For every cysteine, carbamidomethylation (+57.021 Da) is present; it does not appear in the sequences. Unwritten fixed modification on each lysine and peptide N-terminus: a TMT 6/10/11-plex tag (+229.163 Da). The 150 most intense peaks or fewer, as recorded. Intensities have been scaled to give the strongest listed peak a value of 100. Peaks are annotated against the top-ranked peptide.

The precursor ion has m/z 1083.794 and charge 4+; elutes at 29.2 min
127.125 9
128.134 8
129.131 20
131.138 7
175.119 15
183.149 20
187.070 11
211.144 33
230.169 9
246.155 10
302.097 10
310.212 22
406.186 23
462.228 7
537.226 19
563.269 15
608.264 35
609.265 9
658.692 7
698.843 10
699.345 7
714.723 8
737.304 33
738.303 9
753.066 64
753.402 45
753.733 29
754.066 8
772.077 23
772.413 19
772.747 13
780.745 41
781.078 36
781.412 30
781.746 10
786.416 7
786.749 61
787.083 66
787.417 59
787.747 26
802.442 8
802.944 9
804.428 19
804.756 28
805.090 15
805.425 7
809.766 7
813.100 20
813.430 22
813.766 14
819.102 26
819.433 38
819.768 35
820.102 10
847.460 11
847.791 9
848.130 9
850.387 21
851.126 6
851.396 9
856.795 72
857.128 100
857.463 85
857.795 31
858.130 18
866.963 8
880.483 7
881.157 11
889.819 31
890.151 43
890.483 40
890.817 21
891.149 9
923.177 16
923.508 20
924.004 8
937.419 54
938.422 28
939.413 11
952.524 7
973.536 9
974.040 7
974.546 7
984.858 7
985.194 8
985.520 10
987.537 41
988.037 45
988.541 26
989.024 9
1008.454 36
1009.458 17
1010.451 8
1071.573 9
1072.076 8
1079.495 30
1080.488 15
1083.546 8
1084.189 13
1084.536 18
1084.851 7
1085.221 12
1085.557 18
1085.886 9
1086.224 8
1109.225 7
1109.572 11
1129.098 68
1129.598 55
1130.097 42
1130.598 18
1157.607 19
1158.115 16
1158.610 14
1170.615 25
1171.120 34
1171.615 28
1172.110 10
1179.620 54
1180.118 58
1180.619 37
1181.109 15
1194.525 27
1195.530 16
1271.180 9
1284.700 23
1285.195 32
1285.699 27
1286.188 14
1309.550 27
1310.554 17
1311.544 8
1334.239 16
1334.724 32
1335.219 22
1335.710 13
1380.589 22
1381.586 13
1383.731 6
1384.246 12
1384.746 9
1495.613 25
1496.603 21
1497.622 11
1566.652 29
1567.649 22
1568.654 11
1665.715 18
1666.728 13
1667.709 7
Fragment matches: 175.119: y1 +R; 246.155: y2 +A; 406.186: y3 +C; 537.226: y4 +M; 608.264: y5 +A; 737.304: y6 +E; 850.387: y7 +L; 937.419: y8 +S; 1008.454: y9 +A; 1079.495: y10 +A; 1194.525: y11 +D; 1309.550: y12 +D; 1380.589: y13 +A; 1495.613: y14 +D; 1566.652: y15 +A; 1665.715: y16 +V; 563.269: b3 +SMD; 802.442: b10 2+; 866.963: b11 2+ +E; 987.537: b14 2+ +IGA; 658.692: b14 3+; 1071.573: b16 2+ +PA; 714.723: b16 3+; 1129.098: b17 2+ +D; 753.066: b17 3+; 1179.620: b18 2+ +T; 786.749: b18 3+; 819.102: b19 3+ +P; 1284.700: b20 2+ +L; 856.795: b20 3+; 889.819: b21 3+ +V; 984.858: b24 3+ +VAD; 1170.615: b18-H2O 2+; 183.149: int(PL-CO); 187.070: int(AD); 211.144: int(PL); 302.097: int(DAD); 310.212: int(PLV); 230.169: whole tag; 127.125: tag reporter; 128.134: tag reporter; 129.131: tag reporter; 131.138: tag reporter; 609.265: y5 isotope; 738.303: y6 isotope; 753.402: b17 3+ isotope; 753.733: b17 3+ 2nd isotope; 754.066: b17 3+ 3rd isotope; 787.083: b18 3+ isotope; 787.417: b18 3+ 2nd isotope; 787.747: b18 3+ 3rd isotope; 802.944: b10 2+ isotope; 819.433: b19 3+ isotope; 819.768: b19 3+ 2nd isotope; 820.102: b19 3+ 3rd isotope; 851.396: y7 isotope; 857.128: b20 3+ isotope; 857.463: b20 3+ 2nd isotope; 857.795: b20 3+ 3rd isotope; 890.151: b21 3+ isotope; 890.483: b21 3+ 2nd isotope; 890.817: b21 3+ 3rd isotope; 938.422: y8 isotope; 985.194: b24 3+ isotope; 985.520: b24 3+ 2nd isotope; 988.037: b14 2+ isotope; 988.541: b14 2+ 2nd isotope; 1009.458: y9 isotope; 1072.076: b16 2+ isotope; 1129.598: b17 2+ isotope; 1130.097: b17 2+ 2nd isotope; 1130.598: b17 2+ 3rd isotope; 1171.120: b18-H2O 2+ isotope; 1171.615: b18-H2O 2+ 2nd isotope; 1172.110: b18-H2O 2+ 3rd isotope; 1180.118: b18 2+ isotope; 1180.619: b18 2+ 2nd isotope; 1195.530: y11 isotope; 1285.195: b20 2+ isotope; 1285.699: b20 2+ 2nd isotope; 1310.554: y12 isotope; 1381.586: y13 isotope; 1496.603: y14 isotope; 1567.649: y15 isotope; 1568.654: y15 2nd isotope; 1666.728: y16 isotope
Candidate peptides:
1. SMDKLEAVRDEIGAPADTPLVVADADDAASLEAMCAR (99%)
Mods: only the fixed ones
Calculated mass: 4331.1489 Da
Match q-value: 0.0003
Source protein: Saccharopine dehydrogenase (D0Y83_04560, A0A222EXX1)
Location: 44-80
Organism: Qipengyuania flava

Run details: The sample derives from Qipengyuania flava. Recorded for this sample: strain: 21-3; genome: CP032228; material: cells; genotype: wild type; medium: 2216E marine broth in artificial seawater. The digesting enzyme was trypsin. For these measurements the instrument was Q Exactive Plus and fragmentation was done by HCD.